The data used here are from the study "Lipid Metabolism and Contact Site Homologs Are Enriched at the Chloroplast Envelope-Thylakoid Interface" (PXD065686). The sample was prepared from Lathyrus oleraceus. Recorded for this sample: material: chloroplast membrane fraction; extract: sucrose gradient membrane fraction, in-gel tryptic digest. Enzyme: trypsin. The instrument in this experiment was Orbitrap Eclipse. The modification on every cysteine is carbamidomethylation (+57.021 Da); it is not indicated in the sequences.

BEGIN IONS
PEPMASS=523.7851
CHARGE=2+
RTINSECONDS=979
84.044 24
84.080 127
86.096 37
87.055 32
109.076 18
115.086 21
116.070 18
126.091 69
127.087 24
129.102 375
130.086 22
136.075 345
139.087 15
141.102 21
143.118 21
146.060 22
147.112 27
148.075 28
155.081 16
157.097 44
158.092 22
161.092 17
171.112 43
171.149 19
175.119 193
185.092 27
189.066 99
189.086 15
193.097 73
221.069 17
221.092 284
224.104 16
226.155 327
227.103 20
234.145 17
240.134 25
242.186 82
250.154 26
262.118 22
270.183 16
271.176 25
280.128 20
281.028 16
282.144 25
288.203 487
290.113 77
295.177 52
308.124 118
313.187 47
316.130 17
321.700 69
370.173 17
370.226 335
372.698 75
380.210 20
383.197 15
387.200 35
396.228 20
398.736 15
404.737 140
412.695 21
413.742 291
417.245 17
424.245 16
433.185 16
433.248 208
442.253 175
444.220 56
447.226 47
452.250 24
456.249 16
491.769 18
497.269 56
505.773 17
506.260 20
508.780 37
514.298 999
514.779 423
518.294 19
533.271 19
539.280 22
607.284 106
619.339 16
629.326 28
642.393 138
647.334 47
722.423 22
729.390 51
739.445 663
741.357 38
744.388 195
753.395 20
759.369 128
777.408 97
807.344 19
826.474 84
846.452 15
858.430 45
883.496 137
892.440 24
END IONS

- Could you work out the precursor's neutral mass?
  M = (m/z − 1.00728) × 2 = 1045.556 Da.

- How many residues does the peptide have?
  9 residues long.

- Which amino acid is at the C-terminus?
  Arginine, R.

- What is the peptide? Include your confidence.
  YGSPKPEIR
Estimated probability: 0.99

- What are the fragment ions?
  E-H2O immonium at 84.044, K-NH3 immonium at 84.080, L/I immonium at 86.096, Y immonium at 136.075, internal SP-CO at 157.097, y_1-NH3 at 158.092, y_1 at 175.119, internal SP at 185.092, a_2 at 193.097, b_2 at 221.092, internal PK at 226.155, internal PE at 227.103, y_2-NH3 at 271.176, a_3 at 280.128, y_2 at 288.203, b_3-H2O at 290.113, b_3 at 308.124, y_5-NH3 2+ at 313.187, y_5 2+ at 321.700, y_6 2+ at 370.226, y_7-H2O 2+ at 404.737, y_7 2+ at 413.742, y_3 at 417.245, y_8-H2O 2+ at 433.248, y_8 2+ at 442.253, internal PKPE at 452.250, y_4-NH3 at 497.269, y_4 at 514.298, prec-H2O 2+ at 514.779, b_5 at 533.271, y_5 at 642.393, y_6-NH3 at 722.423, y_6 at 739.445, b_7-H2O at 741.357, b_7 at 759.369, y_7 at 826.474, y_8 at 883.496